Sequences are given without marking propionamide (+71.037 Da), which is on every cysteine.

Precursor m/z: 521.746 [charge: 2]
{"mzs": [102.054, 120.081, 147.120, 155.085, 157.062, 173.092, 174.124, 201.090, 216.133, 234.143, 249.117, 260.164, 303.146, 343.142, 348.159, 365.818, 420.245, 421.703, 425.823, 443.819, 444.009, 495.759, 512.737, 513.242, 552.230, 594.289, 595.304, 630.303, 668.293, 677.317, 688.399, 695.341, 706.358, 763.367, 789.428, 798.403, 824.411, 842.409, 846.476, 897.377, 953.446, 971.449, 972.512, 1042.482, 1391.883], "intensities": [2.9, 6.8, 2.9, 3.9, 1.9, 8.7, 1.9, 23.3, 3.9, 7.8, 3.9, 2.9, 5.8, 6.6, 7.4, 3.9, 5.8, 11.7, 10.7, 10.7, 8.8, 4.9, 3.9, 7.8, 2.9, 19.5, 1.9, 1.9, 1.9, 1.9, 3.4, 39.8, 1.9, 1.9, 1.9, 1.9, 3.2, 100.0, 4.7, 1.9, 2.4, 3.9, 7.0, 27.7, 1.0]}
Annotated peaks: 102.054 E immonium, 120.081 F immonium, 173.092 a2, 201.090 b2, 216.133 y2-H2O, 234.143 y2, 348.159 b3, 420.245 y4, 421.703 y7++, 512.737 p-H2O++, 513.242 p-NH3++, 594.289 y5, 677.317 y6-H2O, 695.341 y6, 824.411 y7-H2O, 842.409 y7, 953.446 y8-H2O, 971.449 y8, 1042.482 p
Leading candidate: AEFTCSVSK (prob. 0.99)
Modifications: only the fixed ones; Calculated mass: 1041.4801 Da; Share of listed intensity explained: 74%; Bonds covered: 6 of 8; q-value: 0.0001; Protein: Titin (A0A8P4FY84); Residues: 5301-5309; Protein's organism: Dicentrarchus labrax; Measured neutral mass: 1041.477 Da; Stretches of unproven order: S6-V7, S8-K9

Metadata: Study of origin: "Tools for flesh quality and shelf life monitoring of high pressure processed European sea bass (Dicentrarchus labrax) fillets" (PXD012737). Sample organism: Dicentrarchus labrax. The sample: run type: pooled QC. Protease used: trypsin. The mass spectrometer used for acquisition was TripleTOF 5600.